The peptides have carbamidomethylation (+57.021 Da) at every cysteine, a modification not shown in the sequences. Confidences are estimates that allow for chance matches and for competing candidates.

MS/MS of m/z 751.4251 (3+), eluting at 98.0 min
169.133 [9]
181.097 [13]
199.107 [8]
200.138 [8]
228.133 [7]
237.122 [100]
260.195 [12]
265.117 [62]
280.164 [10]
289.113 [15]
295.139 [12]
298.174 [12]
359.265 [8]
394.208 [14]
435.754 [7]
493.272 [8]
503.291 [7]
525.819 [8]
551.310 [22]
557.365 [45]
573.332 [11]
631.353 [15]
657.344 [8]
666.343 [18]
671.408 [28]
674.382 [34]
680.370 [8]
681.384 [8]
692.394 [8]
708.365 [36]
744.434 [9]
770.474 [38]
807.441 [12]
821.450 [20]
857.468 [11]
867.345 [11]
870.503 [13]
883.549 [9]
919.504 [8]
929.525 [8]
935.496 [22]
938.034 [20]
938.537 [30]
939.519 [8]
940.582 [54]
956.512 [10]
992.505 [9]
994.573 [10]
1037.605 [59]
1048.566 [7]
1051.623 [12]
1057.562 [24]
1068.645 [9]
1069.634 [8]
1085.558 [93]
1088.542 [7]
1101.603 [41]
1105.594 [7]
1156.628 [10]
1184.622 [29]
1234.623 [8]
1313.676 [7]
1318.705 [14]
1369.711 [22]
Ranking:
#1 TYIPRPEVEVQGIVNPTVLK - 0.99
Modified residues: none; Formula: C103H170N26O30; Theoretical neutral mass: 2251.2576 Da; Mass error: -1.8 ppm; Bond coverage: 13 of 19; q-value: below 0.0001; Protein: Major vault protein (MEDL_12087, A0A8S3QQT6); Location: 889-908; Order not shown by the fragments: T1-Y2, P4-R5, P6-V8, P16-T17, L19-K20
Peak assignments:
181.097	int. PT-H2O
199.107	int. PT
200.138	int. VQ-CO
228.133	int. VQ
237.122	a2
260.195	y2
265.117	b2
280.164	int. PTV-H2O
298.174	int. PTV
359.265	y3
525.819	y10-H2O(2+)
557.365	y5
631.353	b5
671.408	y6
708.365	int. PRPEVE
770.474	y7
883.549	y8
929.525	y17-NH3(2+)
938.034	y17(2+)
938.537	y17(2+) iso1
940.582	y9
956.512	b8
994.573	y18(2+)
1051.623	y10-NH3
1057.562	a9
1068.645	y10
1085.558	b9
1156.628	a10
1184.622	b10
1369.711	b12

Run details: The sample under study is from Mytilus edulis. Conditions of this sample: material: digestive gland mitochondria; extract: phosphoprotein enrichment; treatment: normoxic control. The protein sample was treated with trypsin for digestion. Instrument used: Q Exactive.